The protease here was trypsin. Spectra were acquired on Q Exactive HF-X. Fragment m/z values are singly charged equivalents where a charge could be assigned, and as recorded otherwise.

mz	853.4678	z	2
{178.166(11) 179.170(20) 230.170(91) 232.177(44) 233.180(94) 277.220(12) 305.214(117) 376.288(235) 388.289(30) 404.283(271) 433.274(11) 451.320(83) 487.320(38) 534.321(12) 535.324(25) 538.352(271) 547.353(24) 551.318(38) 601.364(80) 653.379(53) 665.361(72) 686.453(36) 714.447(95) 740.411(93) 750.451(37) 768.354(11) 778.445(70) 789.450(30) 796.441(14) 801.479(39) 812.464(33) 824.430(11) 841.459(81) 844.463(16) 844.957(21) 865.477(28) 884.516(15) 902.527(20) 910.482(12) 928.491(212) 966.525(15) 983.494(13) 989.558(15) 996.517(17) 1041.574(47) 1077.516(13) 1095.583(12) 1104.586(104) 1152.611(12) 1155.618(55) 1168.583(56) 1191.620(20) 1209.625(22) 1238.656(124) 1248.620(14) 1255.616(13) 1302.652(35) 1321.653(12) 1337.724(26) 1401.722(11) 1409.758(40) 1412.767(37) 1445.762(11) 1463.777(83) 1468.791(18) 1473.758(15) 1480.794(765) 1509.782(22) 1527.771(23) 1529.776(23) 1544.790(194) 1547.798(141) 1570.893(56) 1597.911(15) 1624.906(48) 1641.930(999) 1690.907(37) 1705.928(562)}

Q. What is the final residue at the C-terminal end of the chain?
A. Lysine, i.e. K.

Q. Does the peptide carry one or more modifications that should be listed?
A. Yes. Reportable: a TMTpro tag on the N-terminus, oxidation on M2 and a TMTpro tag on K10.

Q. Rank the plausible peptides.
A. [+304.2071]-VM[+15.9949]NISTSDSK[+304.2071]
Probability: 0.99

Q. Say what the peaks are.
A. p = 1705.928, b1 = 404.283, y2 = 538.352, a1 = 376.288, y6 = 928.491, y9-64 = 1238.656, whole tag = 305.214, b8-64 = 1104.586, b4-64 = 714.447, y4 = 740.411, y1 = 451.320, y5 = 841.459, b3-64 = 601.364, b3 = 665.361, b4 = 778.445, b8 = 1168.583, y8 = 1155.618, y3 = 653.379, y7 = 1041.574, b5-64 = 801.479, b2 = 551.318, b2-64 = 487.320, a4 = 750.451, y9 = 1302.652, b5 = 865.477, p-17^2+ = 844.957, b9-64 = 1191.620, b6-64 = 902.527, p-18^2+ = 844.463, b7-64 = 989.558, b6 = 966.525, b9 = 1255.616, y6-18 = 910.482, y5-17 = 824.430

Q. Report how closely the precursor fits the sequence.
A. The m/z should be 853.4679 in theory, so the error is -0.2 ppm.

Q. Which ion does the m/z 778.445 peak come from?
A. At m/z 778.445 the ion is b4, which denotes the first 4 residues (VMNI), charge 1+.